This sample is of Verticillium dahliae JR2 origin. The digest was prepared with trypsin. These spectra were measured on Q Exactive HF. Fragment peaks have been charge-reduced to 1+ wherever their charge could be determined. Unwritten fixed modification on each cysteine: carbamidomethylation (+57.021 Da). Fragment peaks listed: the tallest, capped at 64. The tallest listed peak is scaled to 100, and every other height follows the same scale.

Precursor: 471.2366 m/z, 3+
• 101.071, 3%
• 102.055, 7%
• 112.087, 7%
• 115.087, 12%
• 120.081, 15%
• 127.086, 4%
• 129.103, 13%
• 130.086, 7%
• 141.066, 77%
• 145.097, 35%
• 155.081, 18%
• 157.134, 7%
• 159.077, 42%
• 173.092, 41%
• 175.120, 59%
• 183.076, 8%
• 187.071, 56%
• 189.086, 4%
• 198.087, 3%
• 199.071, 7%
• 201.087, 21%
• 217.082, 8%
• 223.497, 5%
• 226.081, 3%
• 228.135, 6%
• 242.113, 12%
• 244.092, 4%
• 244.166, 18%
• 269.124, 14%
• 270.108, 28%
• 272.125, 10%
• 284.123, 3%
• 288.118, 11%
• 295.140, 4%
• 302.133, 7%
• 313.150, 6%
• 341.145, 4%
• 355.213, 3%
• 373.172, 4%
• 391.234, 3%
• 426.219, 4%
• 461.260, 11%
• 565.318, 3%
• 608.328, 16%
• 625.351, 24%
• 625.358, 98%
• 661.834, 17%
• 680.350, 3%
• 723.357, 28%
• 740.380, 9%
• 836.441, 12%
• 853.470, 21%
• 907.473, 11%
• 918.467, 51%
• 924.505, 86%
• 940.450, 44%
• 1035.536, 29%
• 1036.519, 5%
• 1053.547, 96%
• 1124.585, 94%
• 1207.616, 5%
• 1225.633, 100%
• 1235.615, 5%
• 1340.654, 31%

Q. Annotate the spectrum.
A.
175.120	y1+ +R
625.358	y4+ +FFR
740.380	y5+ +D
853.470	y6+ +L
924.505	y7+ +A
1053.547	y8+ +E
1124.585	y9+ +A
1225.633	y10+ +T
1340.654	y11+ +D
187.071	b2+ +AD
288.118	b3+ +T
461.260	y3-NH3+
608.328	y4-NH3+
723.357	y5-NH3+
836.441	y6-NH3+
907.473	y7-NH3+
1035.536	y8-H2O+
1036.519	y8-NH3+
1207.616	y10-H2O+
661.834	y11-H2O++
270.108	b3-H2O+
341.145	b4-H2O+
159.077	a2+
145.097	TA-CO internal
155.081	TA-H2O internal
173.092	TA internal
183.076	AE-H2O internal
189.086	DT-CO internal
199.071	DT-H2O internal
201.087	AE internal
217.082	DT internal
272.125	AEA internal
284.123	TAE-H2O internal
302.133	TAE internal
373.172	TAEA internal
102.055	imm E
112.087	imm R-NH3
120.081	imm F

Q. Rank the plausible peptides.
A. ADTAEALDFFRR
Assignment confidence: 99%

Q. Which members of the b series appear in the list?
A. b2 and b3.

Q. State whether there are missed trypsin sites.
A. Yes, 1: after R11.